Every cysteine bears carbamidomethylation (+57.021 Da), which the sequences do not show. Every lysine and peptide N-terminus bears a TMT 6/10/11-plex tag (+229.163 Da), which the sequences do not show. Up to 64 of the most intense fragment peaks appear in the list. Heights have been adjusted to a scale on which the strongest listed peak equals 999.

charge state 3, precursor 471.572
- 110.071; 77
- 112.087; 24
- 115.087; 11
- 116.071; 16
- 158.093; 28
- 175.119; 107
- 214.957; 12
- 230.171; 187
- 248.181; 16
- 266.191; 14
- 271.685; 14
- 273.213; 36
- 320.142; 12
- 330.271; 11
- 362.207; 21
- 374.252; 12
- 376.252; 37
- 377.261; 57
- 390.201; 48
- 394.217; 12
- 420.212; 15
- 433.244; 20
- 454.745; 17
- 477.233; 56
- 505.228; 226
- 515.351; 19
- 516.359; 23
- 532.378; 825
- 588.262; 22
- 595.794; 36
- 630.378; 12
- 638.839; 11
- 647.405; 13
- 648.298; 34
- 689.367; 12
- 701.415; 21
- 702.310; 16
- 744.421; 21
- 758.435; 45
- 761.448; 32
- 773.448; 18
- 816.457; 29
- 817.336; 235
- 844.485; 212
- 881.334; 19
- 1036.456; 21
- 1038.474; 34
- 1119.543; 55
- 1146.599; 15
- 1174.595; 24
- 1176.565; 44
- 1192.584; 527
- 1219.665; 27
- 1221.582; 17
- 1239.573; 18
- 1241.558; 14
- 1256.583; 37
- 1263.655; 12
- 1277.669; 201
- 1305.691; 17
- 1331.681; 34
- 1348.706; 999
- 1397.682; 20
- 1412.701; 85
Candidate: CDM(ox)NDKR - 0.99
PTMs: oxidation on M3; Theoretical neutral mass: 1411.6954 Da; Matched intensity: 45%; Bond coverage: 6 of 6; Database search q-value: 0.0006; Protein's organism: Homo sapiens; Precursor neutral mass: 1411.694 Da; Order not fixed by the main ion series: none
Ions assigned: 112.087 (immonium R-NH3); 158.093 (y1-NH3); 175.119 (y1); 230.171 (cleaved tag); 362.207 (a1); 390.201 (b1); 454.745 (y5++); 477.233 (a2); 505.228 (b2); 515.351 (y2-NH3); 532.378 (y2); 588.262 (b3-CH4SO); 630.378 (y3-NH3); 647.405 (y3); 702.310 (b4-CH4SO); 744.421 (y4-NH3); 761.448 (y4); 817.336 (b5-CH4SO); 844.485 (y5-CH4SO); 881.334 (b5); 1174.595 (b6-CH4SO); 1412.701 (p)

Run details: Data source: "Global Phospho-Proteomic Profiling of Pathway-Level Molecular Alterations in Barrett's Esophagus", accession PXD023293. Source species: Homo sapiens. The sample: material: esophageal biopsy; multiplexed: Barrett's esophagus, paired adjacent normal and non-Barrett's control biopsies. Proteins were subjected to digestion with trypsin. Recorded on Q Exactive HF-X. Multiply charged fragments may be listed at their singly charged m/z, since the data were charge-deconvoluted.